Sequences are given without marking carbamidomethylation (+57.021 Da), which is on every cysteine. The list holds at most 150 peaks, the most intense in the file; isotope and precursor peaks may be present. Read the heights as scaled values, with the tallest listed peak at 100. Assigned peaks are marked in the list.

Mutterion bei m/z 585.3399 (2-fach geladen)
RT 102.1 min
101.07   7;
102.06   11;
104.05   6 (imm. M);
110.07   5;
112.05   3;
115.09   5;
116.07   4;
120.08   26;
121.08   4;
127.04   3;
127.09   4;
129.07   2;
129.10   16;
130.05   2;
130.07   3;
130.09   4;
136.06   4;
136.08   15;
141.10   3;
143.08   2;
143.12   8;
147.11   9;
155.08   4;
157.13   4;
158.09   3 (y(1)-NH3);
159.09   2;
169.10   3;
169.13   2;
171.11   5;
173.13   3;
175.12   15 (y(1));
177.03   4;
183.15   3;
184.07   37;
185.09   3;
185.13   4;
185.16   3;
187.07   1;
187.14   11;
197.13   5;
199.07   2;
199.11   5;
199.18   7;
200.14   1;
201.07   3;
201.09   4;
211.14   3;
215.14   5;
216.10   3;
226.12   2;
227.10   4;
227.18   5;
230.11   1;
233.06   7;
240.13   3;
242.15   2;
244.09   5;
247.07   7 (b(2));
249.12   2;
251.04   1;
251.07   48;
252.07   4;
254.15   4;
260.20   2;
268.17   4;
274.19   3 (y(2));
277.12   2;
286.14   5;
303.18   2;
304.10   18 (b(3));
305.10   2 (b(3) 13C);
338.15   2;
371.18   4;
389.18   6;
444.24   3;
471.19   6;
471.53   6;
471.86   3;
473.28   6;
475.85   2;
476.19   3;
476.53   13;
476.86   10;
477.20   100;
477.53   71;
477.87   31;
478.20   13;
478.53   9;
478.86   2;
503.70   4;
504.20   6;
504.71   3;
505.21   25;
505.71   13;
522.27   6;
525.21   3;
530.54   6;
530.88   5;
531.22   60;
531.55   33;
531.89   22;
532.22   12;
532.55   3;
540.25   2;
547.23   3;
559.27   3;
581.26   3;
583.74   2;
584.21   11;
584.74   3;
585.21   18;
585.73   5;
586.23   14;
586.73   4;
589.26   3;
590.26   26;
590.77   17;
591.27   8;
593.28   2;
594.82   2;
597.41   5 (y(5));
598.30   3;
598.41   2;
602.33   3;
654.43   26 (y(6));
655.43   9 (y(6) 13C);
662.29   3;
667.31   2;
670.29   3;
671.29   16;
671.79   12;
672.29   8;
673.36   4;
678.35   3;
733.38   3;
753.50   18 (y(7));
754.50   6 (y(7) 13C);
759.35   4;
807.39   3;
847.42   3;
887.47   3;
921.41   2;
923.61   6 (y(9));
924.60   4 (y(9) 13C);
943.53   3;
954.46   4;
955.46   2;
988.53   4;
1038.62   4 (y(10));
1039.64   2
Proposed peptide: MDGLVGPLIVR
Estimated confidence: 0.90
Modified residues: none; Monoisotopic mass: 1168.6638 Da; Error: +1.2 ppm; Explained intensity: 11%; Bonds covered: 8 of 10; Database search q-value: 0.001; Source protein: Laccase (D9Q98_003623, A0A9D4YZ51); Position in protein: 183-193; Protein's organism: Chlorella vulgaris; Precursor neutral mass: 1168.665 Da

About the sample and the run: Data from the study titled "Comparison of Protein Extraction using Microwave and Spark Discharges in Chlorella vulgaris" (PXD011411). Species: Chlorella vulgaris. Sample details: material: whole cells; treatment: spark discharge; extract: pellet; time: directly processed. Proteolysis: trypsin. MS instrument: Q Exactive | fragmentation: HCD.